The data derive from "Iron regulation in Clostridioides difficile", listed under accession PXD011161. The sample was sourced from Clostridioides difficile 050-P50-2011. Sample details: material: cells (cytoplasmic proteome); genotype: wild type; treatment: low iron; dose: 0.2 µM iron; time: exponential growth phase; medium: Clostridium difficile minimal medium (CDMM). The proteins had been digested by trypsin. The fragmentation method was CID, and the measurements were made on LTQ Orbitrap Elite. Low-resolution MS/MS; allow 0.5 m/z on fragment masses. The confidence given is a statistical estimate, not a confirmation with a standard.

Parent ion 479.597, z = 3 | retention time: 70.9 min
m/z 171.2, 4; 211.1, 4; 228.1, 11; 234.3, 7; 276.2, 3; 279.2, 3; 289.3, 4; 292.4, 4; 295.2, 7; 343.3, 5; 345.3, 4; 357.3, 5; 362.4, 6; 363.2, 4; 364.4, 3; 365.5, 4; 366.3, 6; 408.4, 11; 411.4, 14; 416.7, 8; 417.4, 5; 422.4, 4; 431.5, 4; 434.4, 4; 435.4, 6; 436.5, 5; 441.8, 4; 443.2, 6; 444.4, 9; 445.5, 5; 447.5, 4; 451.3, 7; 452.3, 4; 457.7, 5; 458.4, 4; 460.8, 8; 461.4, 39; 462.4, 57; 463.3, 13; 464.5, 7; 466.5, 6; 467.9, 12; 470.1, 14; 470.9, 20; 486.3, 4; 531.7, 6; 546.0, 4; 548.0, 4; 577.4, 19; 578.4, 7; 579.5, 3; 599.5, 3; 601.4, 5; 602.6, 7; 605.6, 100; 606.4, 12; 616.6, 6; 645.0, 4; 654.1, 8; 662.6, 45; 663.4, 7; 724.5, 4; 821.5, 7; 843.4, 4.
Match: LNFKLPFVDESK [0.99]
Mods: none
Formula: C68H105N15O19
Calculated mass: 1435.7711 Da
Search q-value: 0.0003
Order not fixed by the main ion series: F3-K4, V8-E10, S11-K12
Peak annotations: 234.3 [y2], 577.4 [y5], 724.5 [y6], 821.5 [y7], 411.4 [y7++], 467.9 [y8++], 605.6 [y10++], 662.6 [y11++], 228.1 [b2], 616.6 [b5], 345.3 [y3-H2O], 578.4 [y5 13C]